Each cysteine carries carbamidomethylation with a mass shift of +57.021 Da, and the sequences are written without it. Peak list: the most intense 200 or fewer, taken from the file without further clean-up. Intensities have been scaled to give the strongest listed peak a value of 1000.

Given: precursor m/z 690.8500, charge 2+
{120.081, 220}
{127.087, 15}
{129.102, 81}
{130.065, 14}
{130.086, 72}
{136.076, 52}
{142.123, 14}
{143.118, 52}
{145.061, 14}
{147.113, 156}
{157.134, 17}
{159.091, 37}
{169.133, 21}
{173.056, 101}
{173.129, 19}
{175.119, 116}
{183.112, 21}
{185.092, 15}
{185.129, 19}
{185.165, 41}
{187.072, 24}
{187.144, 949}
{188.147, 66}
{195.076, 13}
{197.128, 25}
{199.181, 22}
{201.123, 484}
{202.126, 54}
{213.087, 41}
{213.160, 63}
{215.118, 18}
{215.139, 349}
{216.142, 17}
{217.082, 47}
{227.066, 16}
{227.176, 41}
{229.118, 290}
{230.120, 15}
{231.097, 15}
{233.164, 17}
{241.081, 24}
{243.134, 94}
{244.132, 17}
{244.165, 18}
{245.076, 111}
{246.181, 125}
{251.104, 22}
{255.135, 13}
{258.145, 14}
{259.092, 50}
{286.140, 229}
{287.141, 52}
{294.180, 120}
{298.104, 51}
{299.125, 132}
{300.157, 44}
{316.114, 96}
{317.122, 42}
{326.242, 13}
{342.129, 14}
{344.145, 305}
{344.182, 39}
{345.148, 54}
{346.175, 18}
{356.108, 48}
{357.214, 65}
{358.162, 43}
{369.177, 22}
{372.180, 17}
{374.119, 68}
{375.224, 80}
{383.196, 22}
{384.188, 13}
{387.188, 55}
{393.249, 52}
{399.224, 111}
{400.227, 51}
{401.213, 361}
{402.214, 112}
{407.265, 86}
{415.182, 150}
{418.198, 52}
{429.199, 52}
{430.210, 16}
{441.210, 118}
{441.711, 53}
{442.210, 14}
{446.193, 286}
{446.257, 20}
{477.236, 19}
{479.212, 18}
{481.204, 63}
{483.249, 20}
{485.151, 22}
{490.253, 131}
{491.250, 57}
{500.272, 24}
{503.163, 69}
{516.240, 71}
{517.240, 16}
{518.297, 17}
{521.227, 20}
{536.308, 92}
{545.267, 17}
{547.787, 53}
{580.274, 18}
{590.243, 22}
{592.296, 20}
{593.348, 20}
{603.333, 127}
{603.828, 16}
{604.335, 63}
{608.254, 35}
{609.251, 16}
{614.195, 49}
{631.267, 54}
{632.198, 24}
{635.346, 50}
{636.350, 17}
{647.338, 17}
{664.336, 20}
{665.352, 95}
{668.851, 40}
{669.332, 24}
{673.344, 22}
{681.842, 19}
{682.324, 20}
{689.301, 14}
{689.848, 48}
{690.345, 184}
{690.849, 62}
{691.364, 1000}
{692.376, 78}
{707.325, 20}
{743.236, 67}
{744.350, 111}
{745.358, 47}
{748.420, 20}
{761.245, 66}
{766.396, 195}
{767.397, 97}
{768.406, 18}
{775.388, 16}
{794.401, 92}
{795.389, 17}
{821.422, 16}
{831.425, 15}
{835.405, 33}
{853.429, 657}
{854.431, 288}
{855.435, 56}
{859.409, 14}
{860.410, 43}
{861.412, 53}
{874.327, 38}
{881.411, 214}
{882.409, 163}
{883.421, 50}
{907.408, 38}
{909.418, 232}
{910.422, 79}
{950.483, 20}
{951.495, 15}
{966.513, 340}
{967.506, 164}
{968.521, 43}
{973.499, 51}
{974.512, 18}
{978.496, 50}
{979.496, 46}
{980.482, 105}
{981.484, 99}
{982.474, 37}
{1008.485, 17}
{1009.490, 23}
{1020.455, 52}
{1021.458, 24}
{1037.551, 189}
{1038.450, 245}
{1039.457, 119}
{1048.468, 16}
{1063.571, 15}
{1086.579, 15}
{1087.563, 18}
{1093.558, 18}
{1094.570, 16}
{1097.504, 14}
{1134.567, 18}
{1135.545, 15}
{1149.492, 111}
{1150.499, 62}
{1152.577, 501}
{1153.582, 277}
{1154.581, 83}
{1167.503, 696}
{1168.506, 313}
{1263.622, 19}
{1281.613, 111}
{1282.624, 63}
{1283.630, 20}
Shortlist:
  VEDALSYLDQ[+0.9840]VK, probability 0.99
Modifications: deamidation on Q10; Formula: C61H97N13O23; Calculated monoisotopic mass: 1379.6820 Da; Error: +2.5 ppm; Intensity explained: 33%; Bond coverage: 11 of 11; Protein: Paired amphipathic helix protein Sin3a (SIN3A, Q96ST3); Location: 123-134
Fragment ions: 129.102: y1-H2O, 130.086: y1-NH3, 136.076: imm Y, 147.113: y1, 201.123: a2, 202.126: a2 13C, 229.118: b2, 230.120: b2 13C, 246.181: y2, 298.104: internal-EDA-H2O, 300.157: internal-DAL, 316.114: internal-EDA, 344.145: b3, 345.148: b3 13C, 357.214: y3-H2O, 358.162: internal-LDQ[+0.9840], 375.224: y3, 387.188: a4, 415.182: b4, 429.199: internal-EDAL, 479.212: internal-SYLD, 490.253: y4, 521.227: internal-YLDQ[+0.9840], 603.333: y5, 604.335: y5 13C, 681.842: p-H2O++, 690.849: p++, 766.396: y6, 767.397: y6 13C, 768.406: y6 13C2, 853.429: y7, 854.431: y7 13C, 855.435: y7 13C2, 966.513: y8, 1037.551: y9, 1134.567: y10-H2O, 1135.545: y10-NH3, 1152.577: y10, 1153.582: y10 13C, 1154.581: y10 13C2, 1281.613: y11, 1282.624: y11 13C, 1283.630: y11 13C2

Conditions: Organism(s): Homo sapiens. Recorded for this sample: run type: fraction series; strain: HEK293; material: cells; fraction: 04. Digestion of the proteins employed trypsin. For these spectra the fragmentation method was HCD.